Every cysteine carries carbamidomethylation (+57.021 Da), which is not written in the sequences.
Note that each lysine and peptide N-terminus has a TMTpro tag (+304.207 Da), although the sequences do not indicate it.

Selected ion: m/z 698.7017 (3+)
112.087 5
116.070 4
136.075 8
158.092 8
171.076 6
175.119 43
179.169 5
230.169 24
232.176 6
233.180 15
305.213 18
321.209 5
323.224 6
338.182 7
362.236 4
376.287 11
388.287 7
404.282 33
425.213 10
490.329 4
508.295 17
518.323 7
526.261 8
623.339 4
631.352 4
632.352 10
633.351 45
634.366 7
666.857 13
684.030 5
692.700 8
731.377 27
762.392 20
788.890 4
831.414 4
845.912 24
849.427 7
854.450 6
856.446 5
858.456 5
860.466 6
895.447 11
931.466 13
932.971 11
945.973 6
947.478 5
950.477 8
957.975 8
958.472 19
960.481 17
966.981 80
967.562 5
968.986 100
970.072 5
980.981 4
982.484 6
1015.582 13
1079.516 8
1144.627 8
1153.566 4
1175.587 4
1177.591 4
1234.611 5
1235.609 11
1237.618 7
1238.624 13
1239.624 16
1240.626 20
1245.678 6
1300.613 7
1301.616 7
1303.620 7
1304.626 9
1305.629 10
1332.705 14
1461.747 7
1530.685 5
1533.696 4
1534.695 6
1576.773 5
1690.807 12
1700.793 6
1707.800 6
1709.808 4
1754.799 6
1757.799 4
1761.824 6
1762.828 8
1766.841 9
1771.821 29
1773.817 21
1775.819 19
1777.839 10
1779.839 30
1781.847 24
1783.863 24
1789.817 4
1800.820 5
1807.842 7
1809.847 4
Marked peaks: b3 (633.351), y1 (175.119), b1 (404.282), y10^2+ (731.377), y12^2+ (845.912), b4 (762.392), tag ion (305.213), y6^2+ (508.295), y9 (1332.705), y9^2+ (666.857), y6 (1015.582), y12 (1690.807), a1 (376.287), y3 (425.213), y4 (526.261), Imm-Y (136.075), prec-H2O^3+ (692.700), b6 (950.477), b7 (1079.516), y1-NH3 (158.092), y7 (1144.627), b5 (849.427), y10 (1461.747), b2 (518.323), y2 (338.182), y8 (1245.678), Imm-R-NH3 (112.087), y11 (1576.773), a2 (490.329), y8^2+ (623.339), b5-H2O (831.414), y11^2+ (788.890)
Likeliest peptide: VNDESTEGKTSYR, 99%
Modifications: only the fixed ones | Chemical formula: C76[13C]14H146N20[15N]4O32 | Calculated mass: 2093.0886 Da | Mass error: -2.5 ppm | Cleavages seen: 11 of 12 | Source protein: Apolipoprotein B-100 (APOB, P04114) | Neutral mass: 2093.083 Da | Order not fixed by the main ion series: G8-K9

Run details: The origin of the sample is Homo sapiens. Digest: trypsin. The instrument was Orbitrap Exploris 480, and the fragmentation method was HCD.